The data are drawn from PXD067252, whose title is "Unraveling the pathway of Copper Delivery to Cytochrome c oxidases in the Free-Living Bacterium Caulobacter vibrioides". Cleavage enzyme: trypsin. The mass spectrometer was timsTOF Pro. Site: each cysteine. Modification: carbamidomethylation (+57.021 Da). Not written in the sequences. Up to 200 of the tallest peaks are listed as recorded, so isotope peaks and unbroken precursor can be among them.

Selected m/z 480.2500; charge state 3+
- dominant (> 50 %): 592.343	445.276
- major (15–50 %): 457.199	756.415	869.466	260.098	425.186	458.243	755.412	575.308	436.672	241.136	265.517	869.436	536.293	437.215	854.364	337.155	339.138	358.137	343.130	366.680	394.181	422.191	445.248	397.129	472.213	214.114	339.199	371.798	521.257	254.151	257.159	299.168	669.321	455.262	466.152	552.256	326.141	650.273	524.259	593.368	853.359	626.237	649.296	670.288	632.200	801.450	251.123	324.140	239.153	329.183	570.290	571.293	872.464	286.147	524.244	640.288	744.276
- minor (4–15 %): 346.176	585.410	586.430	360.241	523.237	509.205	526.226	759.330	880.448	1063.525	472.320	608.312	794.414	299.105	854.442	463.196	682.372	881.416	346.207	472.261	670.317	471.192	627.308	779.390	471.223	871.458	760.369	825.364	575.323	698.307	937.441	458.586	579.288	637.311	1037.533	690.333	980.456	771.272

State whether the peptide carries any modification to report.
No, none to report.

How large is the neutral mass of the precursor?
The calculation (m/z − 1.00728) × 3 returns 1437.728 Da.

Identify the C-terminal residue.
Residue: lysine (K).

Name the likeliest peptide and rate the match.
1. GDVNAINYFVAQK (0.99)

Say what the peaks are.
257.159 = y2-H2O, 329.183 = y3-NH3, 346.207 = y3, 445.276 = y4, 457.199 = b5, 570.290 = b6, 575.323 = y5-NH3, 592.343 = y5, 755.412 = y6, 869.466 = y7
Probably mixed in: AGAHGELCGLLAIR [z=3] - 394.181 = b5, 472.320 = y4, 585.410 = y5, 853.359 = b9